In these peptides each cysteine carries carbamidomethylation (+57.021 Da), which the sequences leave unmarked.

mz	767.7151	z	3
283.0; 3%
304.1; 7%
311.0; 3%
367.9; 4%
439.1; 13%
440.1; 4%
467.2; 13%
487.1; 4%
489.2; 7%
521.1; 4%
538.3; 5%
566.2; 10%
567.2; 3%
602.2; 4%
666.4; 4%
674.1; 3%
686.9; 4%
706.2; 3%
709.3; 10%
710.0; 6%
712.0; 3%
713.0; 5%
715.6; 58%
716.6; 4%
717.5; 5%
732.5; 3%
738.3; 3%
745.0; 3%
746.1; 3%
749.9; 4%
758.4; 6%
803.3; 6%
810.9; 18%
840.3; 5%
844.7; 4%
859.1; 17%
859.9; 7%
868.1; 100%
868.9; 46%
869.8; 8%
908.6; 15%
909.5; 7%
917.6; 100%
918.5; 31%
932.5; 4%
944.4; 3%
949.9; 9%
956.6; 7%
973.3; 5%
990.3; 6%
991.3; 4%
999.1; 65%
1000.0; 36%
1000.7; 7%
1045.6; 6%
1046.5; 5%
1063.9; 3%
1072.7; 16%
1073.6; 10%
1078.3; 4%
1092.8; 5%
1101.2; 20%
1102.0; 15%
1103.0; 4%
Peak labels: y6 (803.3) | y8 (973.3) | y12^2 (686.9) | y14^2 (810.9) | y15^2 (868.1) | y16^2 (917.6) | y17^2 (999.1) | y18^2 (1072.7) | y18^3 (715.6) | y19^2 (1101.2) | b3 (304.1) | b4 (467.2) | b5 (566.2) | y15-H2O^2 (859.1) | y16-H2O^2 (908.6) | a4 (439.1) | b5 isotope (567.2)
Best hit: VGFYVNTFQSIAGLEENFHK at M+1
ID confidence: very likely, 90%
PTMs: none | Intensity explained: 58%

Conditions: Enzyme: trypsin. The method of fragmentation was CID. Fragments were measured at unit resolution, so match them within 0.5 m/z.